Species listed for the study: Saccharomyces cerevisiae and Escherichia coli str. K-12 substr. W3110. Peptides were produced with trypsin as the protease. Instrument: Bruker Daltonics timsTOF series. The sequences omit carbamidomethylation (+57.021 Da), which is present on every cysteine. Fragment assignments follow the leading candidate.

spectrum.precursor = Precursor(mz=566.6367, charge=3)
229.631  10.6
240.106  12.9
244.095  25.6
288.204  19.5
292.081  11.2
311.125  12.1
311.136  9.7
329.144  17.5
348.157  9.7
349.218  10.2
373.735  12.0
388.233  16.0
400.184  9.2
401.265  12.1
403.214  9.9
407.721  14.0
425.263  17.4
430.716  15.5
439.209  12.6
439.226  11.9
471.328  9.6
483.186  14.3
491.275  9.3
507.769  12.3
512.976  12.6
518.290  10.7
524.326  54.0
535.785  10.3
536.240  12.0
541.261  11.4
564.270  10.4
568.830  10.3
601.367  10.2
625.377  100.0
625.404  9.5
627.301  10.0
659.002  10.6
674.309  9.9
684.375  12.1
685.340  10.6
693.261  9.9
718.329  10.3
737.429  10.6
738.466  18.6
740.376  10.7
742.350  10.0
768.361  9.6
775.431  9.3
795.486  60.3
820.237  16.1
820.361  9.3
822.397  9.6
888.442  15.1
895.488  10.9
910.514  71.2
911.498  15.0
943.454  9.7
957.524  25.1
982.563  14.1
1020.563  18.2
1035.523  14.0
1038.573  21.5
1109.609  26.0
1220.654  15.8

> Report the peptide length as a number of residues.
Number of residues: 16.

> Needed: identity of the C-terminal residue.
R, arginine.

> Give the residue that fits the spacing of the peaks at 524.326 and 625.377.
They sit 101.051 apart, and that matches threonine (T) (residue mass 101.048).

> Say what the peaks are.
int. GAD 244.095
y(2) 288.204
int. AEQ-H2O 311.136
int. AEQ 329.144
int. AEQA 400.184
y(3) 425.263
y(9)(2+) 491.275
y(4) 524.326
y(5) 625.377
y(6) 738.466
y(7) 795.486
y(8) 910.514
y(10)-H2O 1020.563
y(10) 1038.573
y(11) 1109.609
y(12)-NH3 1220.654

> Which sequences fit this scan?
FIAEQAGADGITVHLR
Estimated confidence: very high